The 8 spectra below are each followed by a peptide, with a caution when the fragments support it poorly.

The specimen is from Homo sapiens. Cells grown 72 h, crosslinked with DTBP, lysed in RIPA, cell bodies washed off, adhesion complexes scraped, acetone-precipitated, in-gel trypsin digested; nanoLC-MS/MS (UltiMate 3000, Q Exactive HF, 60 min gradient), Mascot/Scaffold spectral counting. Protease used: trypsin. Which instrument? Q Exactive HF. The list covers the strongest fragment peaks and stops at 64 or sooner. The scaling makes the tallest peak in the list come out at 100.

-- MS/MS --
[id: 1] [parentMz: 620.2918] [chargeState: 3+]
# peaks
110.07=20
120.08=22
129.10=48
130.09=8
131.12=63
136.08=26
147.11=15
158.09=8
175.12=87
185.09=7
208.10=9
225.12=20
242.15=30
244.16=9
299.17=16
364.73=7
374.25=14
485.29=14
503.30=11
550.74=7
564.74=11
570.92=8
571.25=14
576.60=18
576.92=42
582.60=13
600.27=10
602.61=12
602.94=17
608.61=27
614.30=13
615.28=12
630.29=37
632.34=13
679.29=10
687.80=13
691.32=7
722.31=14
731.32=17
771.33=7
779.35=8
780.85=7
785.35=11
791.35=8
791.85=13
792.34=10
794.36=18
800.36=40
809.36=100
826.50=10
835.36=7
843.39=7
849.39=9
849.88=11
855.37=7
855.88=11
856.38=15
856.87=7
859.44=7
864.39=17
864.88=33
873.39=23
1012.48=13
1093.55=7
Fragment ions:
ion	m/z
y1 +R	175.12
y3 +AK	374.25
y4 +E	503.30
y5 +E	632.34
y11(2+)	687.80
y12(2+) +S	731.32
y13(2+) +V	780.85
y14(2+) +G	809.36
y15(2+) +Q	873.39
y15(3+)	582.60
b2 +LQ	242.15
b3 +G	299.17
y1-NH3	158.09
y4-H2O	485.29
y11-NH3(2+)	679.29
y12-H2O(2+)	722.31
y14-H2O(2+)	800.36
y15-H2O(2+)	864.39
y15-NH3(2+)	864.88
b2-NH3	225.12
prec-H2O(3+)	614.30
immonium F	120.08
ID: LQGVSDQSFQVEEAKR with a calcium ion in place of two protons (+37.947 Da); the site is not settled [probable]
Protein match: Laminin subunit gamma-2 (LAMC2, Q13753); Organism: Homo sapiens

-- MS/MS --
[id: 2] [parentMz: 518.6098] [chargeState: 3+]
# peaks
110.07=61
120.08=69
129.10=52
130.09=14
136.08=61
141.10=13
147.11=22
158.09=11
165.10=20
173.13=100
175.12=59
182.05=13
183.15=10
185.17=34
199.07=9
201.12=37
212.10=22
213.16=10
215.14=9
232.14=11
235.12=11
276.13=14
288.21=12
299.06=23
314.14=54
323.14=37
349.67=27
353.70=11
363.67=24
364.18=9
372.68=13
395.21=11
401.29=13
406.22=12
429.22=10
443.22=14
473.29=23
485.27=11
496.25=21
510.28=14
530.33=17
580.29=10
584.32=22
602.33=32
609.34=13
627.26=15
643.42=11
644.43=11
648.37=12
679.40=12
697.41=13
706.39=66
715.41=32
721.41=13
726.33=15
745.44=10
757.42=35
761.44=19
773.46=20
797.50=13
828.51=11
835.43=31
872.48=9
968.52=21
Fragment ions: nothing assigned
ID: unknown

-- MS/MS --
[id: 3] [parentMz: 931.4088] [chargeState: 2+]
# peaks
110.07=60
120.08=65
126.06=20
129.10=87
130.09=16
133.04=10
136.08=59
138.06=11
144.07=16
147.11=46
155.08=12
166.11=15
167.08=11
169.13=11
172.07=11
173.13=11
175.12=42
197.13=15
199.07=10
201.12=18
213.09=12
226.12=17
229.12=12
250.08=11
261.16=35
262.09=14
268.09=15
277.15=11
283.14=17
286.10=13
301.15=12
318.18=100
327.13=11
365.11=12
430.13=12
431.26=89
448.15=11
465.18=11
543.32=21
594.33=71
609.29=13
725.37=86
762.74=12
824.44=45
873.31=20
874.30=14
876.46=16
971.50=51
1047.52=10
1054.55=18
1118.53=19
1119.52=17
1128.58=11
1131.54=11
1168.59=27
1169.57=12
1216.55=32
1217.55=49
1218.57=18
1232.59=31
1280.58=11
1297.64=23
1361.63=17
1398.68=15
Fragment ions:
ion	m/z
y1 +K	147.11
y2 +N	261.16
y3 +G	318.18
y4 +L	431.26
y5 +Y	594.33
y6 +M	725.37
y7 +V	824.44
y8 +F	971.50
y9 +M(+15.99)	1118.53
y10 +N	1232.59
y11 +E	1361.63
b2 +(+42.01)-EN	286.10
y1-H2O	129.10
y1-NH3	130.09
y3-NH3	301.15
y9-CH4SO	1054.55
y10-CH4SO	1168.59
y12-CH4SO	1398.68
b2-H2O	268.09
b8-H2O	873.31
b8-NH3	874.30
a1	144.07
NG internal	172.07
NM(+15.99) internal	262.09
YL internal	277.15
immonium F	120.08
immonium Y	136.08
ID: (+42.01)-ENGGTENM(+15.99)FVMYLGNK [favoured]

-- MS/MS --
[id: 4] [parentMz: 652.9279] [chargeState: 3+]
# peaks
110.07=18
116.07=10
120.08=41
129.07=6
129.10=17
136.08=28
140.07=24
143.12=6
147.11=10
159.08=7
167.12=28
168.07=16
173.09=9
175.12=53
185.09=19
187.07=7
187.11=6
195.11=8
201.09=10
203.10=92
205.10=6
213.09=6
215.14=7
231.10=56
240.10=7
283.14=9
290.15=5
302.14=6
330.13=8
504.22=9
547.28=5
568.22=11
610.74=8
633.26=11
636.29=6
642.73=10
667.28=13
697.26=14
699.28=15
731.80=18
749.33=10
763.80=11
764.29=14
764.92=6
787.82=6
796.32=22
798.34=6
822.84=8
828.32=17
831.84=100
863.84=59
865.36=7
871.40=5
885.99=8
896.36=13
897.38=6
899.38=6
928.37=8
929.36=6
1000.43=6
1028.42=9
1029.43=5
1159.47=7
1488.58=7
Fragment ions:
ion	m/z
y1 +R	175.12
y2 +D	290.15
y4 +M(+15.99)M	568.22
y5 +E	697.26
y6 +M	828.32
y7 +T	929.36
y10(2+) +FGE(+21.98)	642.73
y11(2+) +L	699.28
y12(2+) +E	763.80
y14(2+) +AE	863.84
y15(2+) +E	928.37
b2 +TE	231.10
b3 +A	302.14
b9	1028.42
y5-CH4SO	633.26
y10-CH4SO(2+)	610.74
y11-CH4SO(2+)	667.28
y12-CH4SO(2+)	731.80
y14-CH4SO(2+)	831.84
b2-H2O	213.09
a2	203.10
EA-CO internal	173.09
EA internal	201.09
EAE internal	330.13
immonium F	120.08
ID: TEAEELFGETMEM(+15.99)MDR plus a sodium ion in place of a proton (+21.982 Da), site not determined [uncertain]; TEAEELFGETMEMM(+15.99)DR + a sodium ion in place of a proton (+21.982 Da) (site open) [uncertain]
The peaks do not settle the modification site.
Protein match: Laminin subunit beta-3 (LAMB3, Q13751); Organism: Homo sapiens

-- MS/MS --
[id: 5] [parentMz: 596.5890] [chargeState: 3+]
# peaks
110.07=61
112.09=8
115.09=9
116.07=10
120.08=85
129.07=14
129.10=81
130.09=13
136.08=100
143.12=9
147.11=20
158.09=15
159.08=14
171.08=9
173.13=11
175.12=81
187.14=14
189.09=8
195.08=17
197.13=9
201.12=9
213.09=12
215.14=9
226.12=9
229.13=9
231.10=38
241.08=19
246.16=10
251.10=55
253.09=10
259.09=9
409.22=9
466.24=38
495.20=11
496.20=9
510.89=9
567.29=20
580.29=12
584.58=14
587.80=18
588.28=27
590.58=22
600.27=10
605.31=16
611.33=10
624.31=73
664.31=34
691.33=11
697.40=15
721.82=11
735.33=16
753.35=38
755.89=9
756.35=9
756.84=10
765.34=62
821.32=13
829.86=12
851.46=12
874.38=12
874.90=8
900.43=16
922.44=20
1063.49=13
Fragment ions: nothing assigned
ID: unidentified

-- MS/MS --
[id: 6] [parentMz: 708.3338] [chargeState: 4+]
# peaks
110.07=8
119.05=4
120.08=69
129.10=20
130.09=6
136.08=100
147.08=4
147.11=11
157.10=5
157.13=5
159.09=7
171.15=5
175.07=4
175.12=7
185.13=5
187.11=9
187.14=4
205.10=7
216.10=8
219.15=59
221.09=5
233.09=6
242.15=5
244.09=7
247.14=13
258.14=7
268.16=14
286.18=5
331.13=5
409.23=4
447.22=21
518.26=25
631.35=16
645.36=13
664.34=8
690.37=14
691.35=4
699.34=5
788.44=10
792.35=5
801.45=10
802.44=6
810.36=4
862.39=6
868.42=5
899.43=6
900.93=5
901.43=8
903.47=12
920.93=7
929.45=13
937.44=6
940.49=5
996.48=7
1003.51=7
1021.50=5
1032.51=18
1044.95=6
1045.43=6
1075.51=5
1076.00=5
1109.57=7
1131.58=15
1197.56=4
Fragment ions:
ion	m/z
y1 +K	147.11
y4 +GNE	447.22
y5 +A	518.26
y6 +L	631.35
y8 +GL	801.45
y12	1197.56
y19(2+)	900.93
y20(2+) +G	929.45
b2 +FV	247.14
b9	810.36
y1-H2O	129.10
y1-NH3	130.09
y2-H2O	258.14
y20-NH3(2+)	920.93
b9-H2O	792.35
a2	219.15
SS-CO internal	147.08
GV internal	157.10
LA-CO internal	157.13
SS internal	175.07
LA internal	185.13
VS internal	187.11
SGA internal	216.10
YG internal	221.09
LAG internal	242.15
NE internal	244.09
LTA-H2O internal	268.16
LTA internal	286.18
immonium F	120.08
immonium Y	136.08
y19(2+) M+1	901.43
ID: FVSSSSSGAYGGGYGGVLTASDGLLAGNEK and a sodium ion in place of a proton (+21.982 Da), position not fixed by the fragments [uncertain]

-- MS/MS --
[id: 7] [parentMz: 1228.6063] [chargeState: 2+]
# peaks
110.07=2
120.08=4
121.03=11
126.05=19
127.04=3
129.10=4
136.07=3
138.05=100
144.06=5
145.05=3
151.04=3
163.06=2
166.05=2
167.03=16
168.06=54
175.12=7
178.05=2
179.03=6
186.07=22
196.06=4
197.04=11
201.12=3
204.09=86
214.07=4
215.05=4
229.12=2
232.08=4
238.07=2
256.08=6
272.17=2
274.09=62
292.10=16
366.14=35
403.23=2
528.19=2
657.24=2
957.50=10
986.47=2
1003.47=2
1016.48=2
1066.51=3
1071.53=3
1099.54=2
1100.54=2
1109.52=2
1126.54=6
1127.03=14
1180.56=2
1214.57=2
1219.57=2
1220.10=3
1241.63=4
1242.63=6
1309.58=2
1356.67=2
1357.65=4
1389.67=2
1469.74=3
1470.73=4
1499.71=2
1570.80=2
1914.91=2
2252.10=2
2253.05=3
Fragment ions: nothing assigned
ID: unassigned

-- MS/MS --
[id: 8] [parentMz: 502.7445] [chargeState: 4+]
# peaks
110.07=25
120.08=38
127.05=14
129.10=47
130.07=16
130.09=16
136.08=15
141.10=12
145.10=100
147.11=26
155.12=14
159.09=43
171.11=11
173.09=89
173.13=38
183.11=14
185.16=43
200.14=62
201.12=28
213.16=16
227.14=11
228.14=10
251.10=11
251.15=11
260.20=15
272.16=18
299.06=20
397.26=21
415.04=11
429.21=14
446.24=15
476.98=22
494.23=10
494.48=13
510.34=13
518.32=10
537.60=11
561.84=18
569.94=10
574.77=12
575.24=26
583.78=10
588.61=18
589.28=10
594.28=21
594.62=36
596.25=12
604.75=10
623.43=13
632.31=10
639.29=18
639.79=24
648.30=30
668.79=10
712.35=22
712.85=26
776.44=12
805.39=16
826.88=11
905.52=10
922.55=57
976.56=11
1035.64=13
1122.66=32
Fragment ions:
ion	m/z
y1 +K	147.11
y4 +QNG	446.24
y10(2+)	583.78
y11(2+) +E	648.30
y12(2+) +K	712.35
y13(2+) +W	805.39
y15(3+) +GN	594.28
b2 +NL	228.14
b10(2+)	604.75
b11(2+) +Q	668.79
y1-H2O	129.10
y1-NH3	130.09
y4-NH3	429.21
y10-H2O(2+)	574.77
y11-H2O(2+)	639.29
y11-NH3(2+)	639.79
b10-NH3(2+)	596.25
a2	200.14
immonium W	159.09
y15(3+) M+1	594.62
y12(2+) M+1	712.85
ID: NLGNWKEEAQQLLQNGK with a calcium ion in place of two protons (+37.947 Da) (unlocalised) [probable]
Protein match: Laminin subunit gamma-2 (LAMC2, Q13753); Organism: Homo sapiens